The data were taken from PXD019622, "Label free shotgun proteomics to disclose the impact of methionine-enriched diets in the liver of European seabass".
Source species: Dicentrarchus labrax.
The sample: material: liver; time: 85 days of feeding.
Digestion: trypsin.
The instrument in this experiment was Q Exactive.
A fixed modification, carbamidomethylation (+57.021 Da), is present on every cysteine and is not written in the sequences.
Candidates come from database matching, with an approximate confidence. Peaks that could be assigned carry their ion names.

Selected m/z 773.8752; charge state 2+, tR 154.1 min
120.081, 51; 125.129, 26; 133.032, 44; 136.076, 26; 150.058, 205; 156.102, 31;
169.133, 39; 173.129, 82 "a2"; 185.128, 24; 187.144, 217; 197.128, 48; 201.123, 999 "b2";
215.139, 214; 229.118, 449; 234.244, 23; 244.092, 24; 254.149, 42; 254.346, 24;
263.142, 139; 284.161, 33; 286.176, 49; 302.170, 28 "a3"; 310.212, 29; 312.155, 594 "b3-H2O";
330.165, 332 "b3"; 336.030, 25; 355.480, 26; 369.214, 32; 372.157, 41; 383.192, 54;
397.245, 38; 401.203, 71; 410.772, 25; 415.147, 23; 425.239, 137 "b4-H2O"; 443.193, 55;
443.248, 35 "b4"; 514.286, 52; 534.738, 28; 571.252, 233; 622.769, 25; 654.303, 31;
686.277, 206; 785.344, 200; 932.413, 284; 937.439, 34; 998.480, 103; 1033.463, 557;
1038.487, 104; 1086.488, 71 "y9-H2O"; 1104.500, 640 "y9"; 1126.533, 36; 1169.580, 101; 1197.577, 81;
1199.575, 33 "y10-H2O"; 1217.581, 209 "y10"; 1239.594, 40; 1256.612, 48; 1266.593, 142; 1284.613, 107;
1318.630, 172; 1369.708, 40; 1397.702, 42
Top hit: ISELEVEDENEIK [90%]
Mods: none; Molecular formula: C65H107N15O28; Calculated monoisotopic mass: 1545.7410 Da; Bonds covered: 3 of 12